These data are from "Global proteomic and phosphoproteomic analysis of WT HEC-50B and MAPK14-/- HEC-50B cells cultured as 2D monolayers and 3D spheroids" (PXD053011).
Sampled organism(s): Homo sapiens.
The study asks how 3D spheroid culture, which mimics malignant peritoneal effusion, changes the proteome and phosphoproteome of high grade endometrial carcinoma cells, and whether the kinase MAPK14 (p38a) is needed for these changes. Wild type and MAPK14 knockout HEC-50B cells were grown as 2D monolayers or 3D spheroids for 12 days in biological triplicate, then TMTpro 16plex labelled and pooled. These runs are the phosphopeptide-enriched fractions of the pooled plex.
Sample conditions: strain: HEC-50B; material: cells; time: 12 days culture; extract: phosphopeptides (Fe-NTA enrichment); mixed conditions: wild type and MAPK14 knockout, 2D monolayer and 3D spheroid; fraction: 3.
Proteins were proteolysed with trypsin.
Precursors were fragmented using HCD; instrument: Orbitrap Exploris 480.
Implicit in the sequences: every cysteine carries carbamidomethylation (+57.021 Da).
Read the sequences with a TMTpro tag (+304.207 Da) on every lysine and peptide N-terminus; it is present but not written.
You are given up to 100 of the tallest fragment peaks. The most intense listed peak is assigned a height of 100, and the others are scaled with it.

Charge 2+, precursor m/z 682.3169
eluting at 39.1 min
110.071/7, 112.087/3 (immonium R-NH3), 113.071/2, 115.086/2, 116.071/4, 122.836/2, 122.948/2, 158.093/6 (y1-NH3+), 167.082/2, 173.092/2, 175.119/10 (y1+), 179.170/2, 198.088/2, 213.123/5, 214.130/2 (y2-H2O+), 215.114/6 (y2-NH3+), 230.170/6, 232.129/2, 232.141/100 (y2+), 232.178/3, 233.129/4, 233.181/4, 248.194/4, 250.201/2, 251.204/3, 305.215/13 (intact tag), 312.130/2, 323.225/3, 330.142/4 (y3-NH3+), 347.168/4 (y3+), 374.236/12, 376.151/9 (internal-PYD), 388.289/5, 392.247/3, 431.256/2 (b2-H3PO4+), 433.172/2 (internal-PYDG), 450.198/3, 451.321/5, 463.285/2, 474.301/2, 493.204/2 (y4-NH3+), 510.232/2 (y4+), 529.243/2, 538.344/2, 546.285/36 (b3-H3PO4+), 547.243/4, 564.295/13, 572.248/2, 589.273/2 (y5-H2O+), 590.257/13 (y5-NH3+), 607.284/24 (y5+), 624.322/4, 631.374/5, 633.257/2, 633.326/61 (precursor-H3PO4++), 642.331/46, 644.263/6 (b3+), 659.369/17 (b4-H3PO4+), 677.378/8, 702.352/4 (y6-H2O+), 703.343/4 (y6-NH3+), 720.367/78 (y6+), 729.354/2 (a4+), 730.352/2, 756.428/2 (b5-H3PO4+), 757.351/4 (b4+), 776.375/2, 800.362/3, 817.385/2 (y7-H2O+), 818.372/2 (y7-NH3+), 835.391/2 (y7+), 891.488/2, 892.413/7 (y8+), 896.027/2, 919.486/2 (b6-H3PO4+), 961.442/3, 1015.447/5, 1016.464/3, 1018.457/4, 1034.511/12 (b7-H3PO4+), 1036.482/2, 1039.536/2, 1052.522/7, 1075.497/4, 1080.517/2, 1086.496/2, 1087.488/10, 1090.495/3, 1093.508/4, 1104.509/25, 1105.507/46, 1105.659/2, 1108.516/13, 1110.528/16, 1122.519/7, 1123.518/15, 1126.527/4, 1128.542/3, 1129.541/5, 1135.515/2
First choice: S[Phospho]GDLPYDGR (0.99)
Chemical formula: C49[13C]7H88N13[15N]2O22P
Calculated monoisotopic mass: 1362.6142 Da
Error: +3.7 ppm
Source protein: Lipolysis-stimulated lipoprotein receptor (LSR, Q86X29)
Protein's organism: Homo sapiens
Neutral mass: 1362.619 Da